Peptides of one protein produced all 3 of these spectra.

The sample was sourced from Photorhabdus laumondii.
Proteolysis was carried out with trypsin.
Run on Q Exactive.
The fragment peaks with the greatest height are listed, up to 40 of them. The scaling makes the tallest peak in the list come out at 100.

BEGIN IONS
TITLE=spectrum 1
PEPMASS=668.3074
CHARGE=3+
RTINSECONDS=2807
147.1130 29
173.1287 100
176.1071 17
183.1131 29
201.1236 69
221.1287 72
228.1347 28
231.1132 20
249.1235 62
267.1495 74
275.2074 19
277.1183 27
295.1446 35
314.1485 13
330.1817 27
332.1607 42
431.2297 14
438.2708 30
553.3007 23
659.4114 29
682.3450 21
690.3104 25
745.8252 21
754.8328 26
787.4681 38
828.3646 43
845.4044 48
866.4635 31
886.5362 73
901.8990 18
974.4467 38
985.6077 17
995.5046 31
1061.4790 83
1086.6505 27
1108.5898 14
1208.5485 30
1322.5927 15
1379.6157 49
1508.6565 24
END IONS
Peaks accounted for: 147.1130 = y1 | 275.2074 = y2 | 438.2708 = y3 | 553.3007 = y4 | 682.3450 = y5 | 845.4044 = y6 | 974.4467 = y7 | 1061.4790 = y8 | 1208.5485 = y9 | 1322.5927 = y10 | 1379.6157 = y11 | 690.3104 = y11^2+ | 1508.6565 = y12 | 754.8328 = y12^2+ | 828.3646 = y13^2+ | 901.8990 = y14^2+ | 201.1236 = b2 | 745.8252 = y12-H2O^2+ | 183.1131 = b2-H2O | 330.1817 = b3-H2O | 173.1287 = a2 | 221.1287 = int. TF-CO | 231.1132 = int. TF-H2O | 249.1235 = int. TF | 267.1495 = int. FF-CO | 277.1183 = int. FE | 295.1446 = int. FF
Interpretation: VTFFEGNFSEYEDYKK
Estimated confidence: secure
Apparently also in the isolation window: AGVLESSFVAEVK (2+, m/z 668.36): 228.1347 = b3 | 866.4635 = y8 | 995.5046 = y9 | 1108.5898 = y10

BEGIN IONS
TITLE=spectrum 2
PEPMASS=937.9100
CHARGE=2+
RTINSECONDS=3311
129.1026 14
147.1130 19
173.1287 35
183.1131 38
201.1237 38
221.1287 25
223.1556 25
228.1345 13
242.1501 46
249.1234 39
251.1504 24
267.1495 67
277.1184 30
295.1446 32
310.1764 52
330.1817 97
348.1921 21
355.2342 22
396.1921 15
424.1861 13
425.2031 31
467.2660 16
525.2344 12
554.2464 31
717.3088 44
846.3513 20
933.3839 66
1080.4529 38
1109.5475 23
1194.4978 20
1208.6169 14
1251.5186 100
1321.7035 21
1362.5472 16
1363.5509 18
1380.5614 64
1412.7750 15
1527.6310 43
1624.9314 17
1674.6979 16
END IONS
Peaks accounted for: 147.1130 = y1 | 310.1764 = y2 | 425.2031 = y3 | 554.2464 = y4 | 717.3088 = y5 | 846.3513 = y6 | 933.3839 = y7 | 1080.4529 = y8 | 1194.4978 = y9 | 1251.5186 = y10 | 1380.5614 = y11 | 1527.6310 = y12 | 1674.6979 = y13 | 201.1237 = b2 | 348.1921 = b3 | 129.1026 = y1-H2O | 1362.5472 = y11-H2O | 183.1131 = b2-H2O | 330.1817 = b3-H2O | 173.1287 = a2 | 221.1287 = int. TF-CO | 249.1234 = int. TF | 267.1495 = int. FF-CO | 277.1184 = int. FE | 295.1446 = int. FF | 396.1921 = int. TFF | 424.1861 = int. FFE | 525.2344 = int. TFFE | 1363.5509 = y11-H2O 13C
Interpretation: VTFFEGNFSEYEDYK
Estimated confidence: secure

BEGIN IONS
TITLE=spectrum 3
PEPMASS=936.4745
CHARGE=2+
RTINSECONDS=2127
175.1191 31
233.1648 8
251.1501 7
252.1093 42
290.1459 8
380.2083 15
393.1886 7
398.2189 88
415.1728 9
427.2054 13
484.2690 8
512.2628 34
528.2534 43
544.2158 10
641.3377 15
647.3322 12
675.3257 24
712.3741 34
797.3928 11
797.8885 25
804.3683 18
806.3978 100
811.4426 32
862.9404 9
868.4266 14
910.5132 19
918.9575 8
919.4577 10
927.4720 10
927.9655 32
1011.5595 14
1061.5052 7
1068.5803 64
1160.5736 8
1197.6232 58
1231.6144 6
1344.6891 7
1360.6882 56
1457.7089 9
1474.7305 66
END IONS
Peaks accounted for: 175.1191 = y1 | 290.1459 = y2 | 427.2054 = y3 | 528.2534 = y4 | 641.3377 = y5 | 712.3741 = y6 | 811.4426 = y7 | 910.5132 = y8 | 1011.5595 = y9 | 1068.5803 = y10 | 1197.6232 = y11 | 1360.6882 = y12 | 1474.7305 = y13 | 806.3978 = y14^2+ | 862.9404 = y15^2+ | 398.2189 = b3 | 512.2628 = b4 | 675.3257 = b5 | 804.3683 = b6 | 1061.5052 = b9 | 1160.5736 = b10 | 1231.6144 = b11 | 1344.6891 = b12 | 1457.7089 = y13-NH3 | 797.3928 = y14-H2O^2+ | 797.8885 = y14-NH3^2+ | 380.2083 = b3-H2O | 233.1648 = a2 | 484.2690 = a4 | 647.3322 = a5 | 927.4720 = precursor-H2O^2+ | 927.9655 = precursor-NH3^2+ | 251.1501 = int. LH | 252.1093 = int. HN | 415.1728 = int. HNY | 544.2158 = int. HNYE
Interpretation: FLHNYEGTVVAITHDR
Estimated confidence: secure

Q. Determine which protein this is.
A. Energy-dependent translational throttle protein EttA (ettA, A0A6L9JRA0).

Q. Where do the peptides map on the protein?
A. FLHNYEGTVVAITHDR (204-219), VTFFEGNFSEYEDYK (520-534), VTFFEGNFSEYEDYKK (520-535).

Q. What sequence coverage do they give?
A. They cover 32 of 555 residues (6%).